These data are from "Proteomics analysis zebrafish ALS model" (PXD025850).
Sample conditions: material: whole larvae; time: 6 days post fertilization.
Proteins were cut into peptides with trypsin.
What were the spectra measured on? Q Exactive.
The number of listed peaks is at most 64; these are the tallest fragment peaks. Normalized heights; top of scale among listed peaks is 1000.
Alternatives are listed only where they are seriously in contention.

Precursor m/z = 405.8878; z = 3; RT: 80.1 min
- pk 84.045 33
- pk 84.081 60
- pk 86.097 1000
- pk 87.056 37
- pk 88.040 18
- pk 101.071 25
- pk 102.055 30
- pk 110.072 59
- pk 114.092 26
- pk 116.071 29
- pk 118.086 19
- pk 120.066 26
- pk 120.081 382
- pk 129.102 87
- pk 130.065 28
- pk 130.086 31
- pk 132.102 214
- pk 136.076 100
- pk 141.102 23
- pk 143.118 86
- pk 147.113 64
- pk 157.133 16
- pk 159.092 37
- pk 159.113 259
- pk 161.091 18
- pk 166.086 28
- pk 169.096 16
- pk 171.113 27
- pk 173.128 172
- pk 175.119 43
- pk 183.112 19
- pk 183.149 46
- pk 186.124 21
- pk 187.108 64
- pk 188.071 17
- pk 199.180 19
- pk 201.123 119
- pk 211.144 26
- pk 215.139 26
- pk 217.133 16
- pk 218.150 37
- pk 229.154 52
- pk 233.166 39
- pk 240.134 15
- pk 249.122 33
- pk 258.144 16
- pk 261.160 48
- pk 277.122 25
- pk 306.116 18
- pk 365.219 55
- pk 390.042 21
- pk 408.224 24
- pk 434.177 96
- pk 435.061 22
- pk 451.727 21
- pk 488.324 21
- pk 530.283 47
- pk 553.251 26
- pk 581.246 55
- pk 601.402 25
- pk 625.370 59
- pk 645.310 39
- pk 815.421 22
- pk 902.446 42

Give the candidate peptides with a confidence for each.
ISLSGIDHFAR
Estimated confidence: 99%

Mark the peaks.
imm(L/I) at 86.097, imm(D) at 88.040, imm(H) at 110.072, imm(F) at 120.081, int GI-CO at 143.118, int GI at 171.113, a2 at 173.128, y1 at 175.119, b2-H2O at 183.112, b2 at 201.123, int LSG-H2O at 240.134, int LSG at 258.144, y8++ at 451.727, y4 at 530.283, y5 at 645.310, y7 at 815.421, y8 at 902.446